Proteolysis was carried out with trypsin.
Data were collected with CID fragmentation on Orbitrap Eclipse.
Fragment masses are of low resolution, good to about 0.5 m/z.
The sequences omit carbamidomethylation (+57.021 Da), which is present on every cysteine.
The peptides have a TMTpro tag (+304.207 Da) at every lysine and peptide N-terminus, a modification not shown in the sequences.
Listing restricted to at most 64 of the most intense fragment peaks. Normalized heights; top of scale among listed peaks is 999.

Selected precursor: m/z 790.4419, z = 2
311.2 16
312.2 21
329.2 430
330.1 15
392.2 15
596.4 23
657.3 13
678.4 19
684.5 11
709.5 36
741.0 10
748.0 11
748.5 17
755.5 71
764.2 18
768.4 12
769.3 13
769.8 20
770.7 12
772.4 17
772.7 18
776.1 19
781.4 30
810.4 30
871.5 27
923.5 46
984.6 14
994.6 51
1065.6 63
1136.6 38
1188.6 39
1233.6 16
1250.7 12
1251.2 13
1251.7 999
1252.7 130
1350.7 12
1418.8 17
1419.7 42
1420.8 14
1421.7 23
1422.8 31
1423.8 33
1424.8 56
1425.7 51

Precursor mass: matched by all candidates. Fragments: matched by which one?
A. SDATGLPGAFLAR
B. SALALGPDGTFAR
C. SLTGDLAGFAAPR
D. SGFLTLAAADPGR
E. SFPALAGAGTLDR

Candidate D. A count of matched b and y ions gives 2 for A, 2 for B, 2 for C, 15 for D and 2 for E.

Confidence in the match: 0.99
Explained peaks: 1251.7 = b10; 329.2 = y3; 1252.7 = b10 iso1; 1065.6 = b8; 994.6 = b7; 923.5 = b6; 1188.6 = y12; 1136.6 = b9; 709.5 = b4; 810.4 = b5; 781.4 = precursor-H2O 2+; 871.5 = y9; 596.4 = b3; 312.2 = y3-NH3; 1233.6 = b10-H2O